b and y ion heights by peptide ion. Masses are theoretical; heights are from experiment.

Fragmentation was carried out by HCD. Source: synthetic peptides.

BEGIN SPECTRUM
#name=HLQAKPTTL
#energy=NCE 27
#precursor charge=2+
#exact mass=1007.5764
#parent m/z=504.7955
132.1019,2.0 "y1";
233.1496,17.0 "y2";
251.1503,100.0 "b2";
338.2005,4.0 "b6 2+";
379.2088,11.0 "b3";
379.7240,10.0 "y7 2+";
388.7243,18.0 "b7 2+";
431.2500,34.0 "y4";
436.2660,5.0 "y8 2+";
439.2481,37.0 "b8 2+";
450.2459,11.0 "b4";
559.3450,9.0 "y5";
578.3409,25.0 "b5";
630.3821,19.0 "y6";
675.3937,1.0 "b6";
758.4407,76.0 "y7";
776.4413,10.0 "b7";
871.5247,40.0 "y8";
877.4890,2.0 "b8"
END SPECTRUM

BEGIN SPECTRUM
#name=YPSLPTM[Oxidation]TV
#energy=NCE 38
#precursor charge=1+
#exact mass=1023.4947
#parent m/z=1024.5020
118.0863,3.1 "y1";
219.1339,15.3 "y2";
261.1234,54.1 "b2";
348.1554,100.0 "b3";
366.1693,22.4 "y3";
461.2395,11.2 "b4";
467.2170,12.2 "y4";
564.2698,41.8 "y5";
677.3538,2.0 "y6"
END SPECTRUM

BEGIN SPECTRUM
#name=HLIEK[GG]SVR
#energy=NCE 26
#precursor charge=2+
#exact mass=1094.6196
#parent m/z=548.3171
175.1190,6.0 "y1";
251.1503,58.0 "b2";
361.2194,3.0 "y3";
364.2343,9.0 "b3";
479.7876,6.0 "y7 2+";
493.2769,4.0 "b4";
603.3573,7.0 "y4";
732.3999,19.0 "y5";
845.4839,100.0 "y6";
958.5680,37.0 "y7"
END SPECTRUM

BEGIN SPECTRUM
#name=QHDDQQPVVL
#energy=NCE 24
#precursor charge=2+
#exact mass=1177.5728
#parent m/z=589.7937
132.1019,10.0 "y1";
231.1703,45.0 "y2";
376.6516,14.0 "b6 2+";
425.1779,45.0 "b7 2+";
427.2915,27.0 "y4";
474.7121,82.0 "b8 2+";
524.2463,59.0 "b9 2+";
624.2372,7.0 "b5";
752.2958,100.0 "b6";
948.4170,72.0 "b8";
1047.4854,33.0 "b9"
END SPECTRUM

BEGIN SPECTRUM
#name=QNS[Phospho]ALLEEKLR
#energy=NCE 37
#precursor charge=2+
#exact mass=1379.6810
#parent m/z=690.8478
175.1190,26.0 "y1";
243.1088,4.0 "b2";
288.2030,12.0 "y2";
394.2372,4.0 "y6 2+";
416.2980,20.0 "y3";
450.7793,3.0 "y7 2+";
545.3406,29.0 "y4";
674.3832,65.0 "y5";
787.4672,100.0 "y6";
900.5513,48.0 "y7";
971.5884,19.0 "y8"
END SPECTRUM

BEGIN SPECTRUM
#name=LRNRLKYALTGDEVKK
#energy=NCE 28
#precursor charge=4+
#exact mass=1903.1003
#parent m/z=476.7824
147.1128,24.4 "y1";
187.6417,4.4 "y3 2+";
252.1630,8.9 "y4 2+";
270.6719,4.4 "b4 2+";
275.2078,26.7 "y2";
309.6765,17.8 "y5 2+";
338.1872,33.3 "y6 2+";
339.2102,4.4 "b8 3+";
374.2762,26.7 "y3";
376.9048,31.1 "b9 3+";
388.7111,46.7 "y7 2+";
391.2614,4.4 "b6 2+";
410.5874,22.2 "b10 3+";
429.5946,13.3 "b11 3+";
445.2531,2.2 "y8 2+";
467.9369,35.5 "b12 3+";
503.3188,28.9 "y4";
508.3116,66.7 "b8 2+";
510.9511,11.1 "b13 3+";
564.8536,100.0 "b9 2+";
586.6722,6.7 "b15 3+";
615.3775,17.8 "b10 2+";
618.3457,28.9 "y5";
643.8882,17.8 "b11 2+";
675.3672,95.6 "y6";
701.4017,42.2 "b12 2+";
765.9230,28.9 "b13 2+";
776.4149,51.1 "y7";
815.4572,11.1 "b14 2+"
END SPECTRUM

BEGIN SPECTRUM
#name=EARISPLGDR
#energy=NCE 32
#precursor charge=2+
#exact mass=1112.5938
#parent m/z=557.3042
175.1190,6.0 "y1";
357.1881,1.0 "b3";
492.7829,9.0 "y9 2+";
557.3042,100.0 "y5";
644.3362,3.0 "y6";
757.4203,2.0 "y7";
939.4894,4.0 "b9"
END SPECTRUM

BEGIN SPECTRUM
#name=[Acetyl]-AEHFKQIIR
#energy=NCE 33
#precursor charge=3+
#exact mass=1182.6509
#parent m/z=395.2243
175.1190,94.0 "y1";
243.0975,2.0 "b2";
288.2030,80.0 "y2";
329.2239,6.0 "y5 2+";
380.1565,68.0 "b3";
392.1928,4.0 "b6 2+";
401.2871,100.0 "y3";
402.7581,7.0 "y6 2+";
471.2876,33.0 "y7 2+";
527.2249,14.0 "b4";
529.3456,80.0 "y4";
535.8089,5.0 "y8 2+";
655.3198,6.0 "b5";
657.4406,40.0 "y5";
804.5090,48.0 "y6"
END SPECTRUM

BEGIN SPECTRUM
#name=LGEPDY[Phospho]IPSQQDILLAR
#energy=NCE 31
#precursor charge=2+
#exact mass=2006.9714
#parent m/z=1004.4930
171.1128,2.0 "b2";
175.1190,3.0 "y1";
246.1561,4.0 "y2";
300.1554,2.0 "b3";
359.2401,4.0 "y3";
472.3242,5.0 "y4";
512.2351,1.0 "b5";
570.8222,2.0 "y10 2+";
585.4083,5.0 "y5";
700.4352,3.0 "y6";
755.2648,12.0 "b6";
828.4938,4.0 "y7";
854.9189,21.0 "y14 2+";
868.3488,8.0 "b7";
956.5524,3.0 "y8";
1043.5844,5.0 "y9";
1140.6372,100.0 "y10";
1253.7212,10.0 "y11";
1496.7509,2.0 "y12";
1611.7778,1.0 "y13";
1708.8306,1.0 "y14"
END SPECTRUM

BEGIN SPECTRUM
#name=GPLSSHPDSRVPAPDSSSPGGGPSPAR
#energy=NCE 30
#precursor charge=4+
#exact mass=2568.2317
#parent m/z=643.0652
155.0815,14.0 "b2";
172.1080,2.0 "y3 2+";
175.1190,4.0 "y1";
264.1505,18.0 "y5 2+";
268.1656,2.0 "b3";
292.6612,4.0 "y6 2+";
343.2088,14.0 "y3";
355.1976,2.0 "b4";
398.2090,100.0 "y9 2+";
430.2408,10.0 "y4";
441.7250,7.0 "y10 2+";
442.2296,3.0 "b5";
505.2513,3.0 "b15 3+";
527.2936,33.0 "y5";
534.2620,2.0 "b16 3+";
567.2885,2.0 "b11 2+";
579.2885,17.0 "b6";
584.3151,14.0 "y6";
634.7969,2.0 "y14 2+";
641.3365,26.0 "y7";
643.6414,6.0 "b20 3+";
651.3335,14.0 "b13 2+";
698.3580,51.0 "y8";
757.3734,13.0 "b15 2+";
791.3682,7.0 "b8";
795.4108,39.0 "y9";
800.8893,11.0 "b16 2+";
805.7264,2.0 "y25 3+";
844.4053,19.0 "b17 2+";
882.4428,2.0 "y10";
887.9214,45.0 "b18 2+";
964.9585,4.0 "b20 2+";
993.4692,4.0 "b21 2+";
1021.9799,6.0 "b22 2+";
1133.5698,4.0 "b11";
1301.6597,2.0 "b13"
END SPECTRUM

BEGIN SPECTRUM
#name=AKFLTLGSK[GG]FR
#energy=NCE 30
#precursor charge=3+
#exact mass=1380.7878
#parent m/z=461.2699
175.1190,7.0 "y1";
200.1394,13.0 "b2";
281.1734,2.0 "b5 2+";
282.6663,3.0 "y3 2+";
322.1874,24.0 "y2";
326.1823,14.0 "y4 2+";
347.2078,6.0 "b3";
354.6930,7.0 "y5 2+";
411.2350,3.0 "y6 2+";
460.2918,6.0 "b4";
461.7589,2.0 "y7 2+";
518.3009,7.0 "y8 2+";
561.3395,18.0 "b5";
564.3253,16.0 "y3";
591.8351,3.0 "y9 2+";
651.3573,37.0 "y4";
655.8826,2.0 "y10 2+";
674.4236,3.0 "b6";
708.3787,100.0 "y5";
821.4628,18.0 "y6";
922.5105,21.0 "y7";
1035.5946,2.0 "y8"
END SPECTRUM

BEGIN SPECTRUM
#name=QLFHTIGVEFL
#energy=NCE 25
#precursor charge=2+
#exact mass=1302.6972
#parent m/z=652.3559
132.1019,30.0 "y1";
279.1703,86.0 "y2";
408.2129,11.0 "y3";
513.2744,62.0 "b9 2+";
586.8086,21.0 "b10 2+";
627.3250,10.0 "b5";
797.4304,9.0 "b7";
896.4988,41.0 "b8";
1025.5415,100.0 "b9";
1172.6099,17.0 "b10"
END SPECTRUM

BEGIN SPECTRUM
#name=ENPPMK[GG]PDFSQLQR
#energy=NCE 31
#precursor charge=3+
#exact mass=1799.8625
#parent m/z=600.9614
175.1190,7.0 "y1";
244.0928,21.0 "b2";
303.1775,8.0 "y2";
316.1797,2.0 "y5 2+";
389.7140,3.0 "y6 2+";
416.2616,20.0 "y3";
495.7538,10.0 "y8 2+";
544.3202,17.0 "y4";
616.8228,11.0 "y9 2+";
631.3522,26.0 "y5";
682.3430,3.0 "y10 2+";
730.8694,37.0 "y11 2+";
778.4206,18.0 "y6";
779.3958,100.0 "y12 2+";
893.4476,7.0 "y7";
990.5003,37.0 "y8";
1232.6382,2.0 "y9";
1363.6787,1.0 "y10"
END SPECTRUM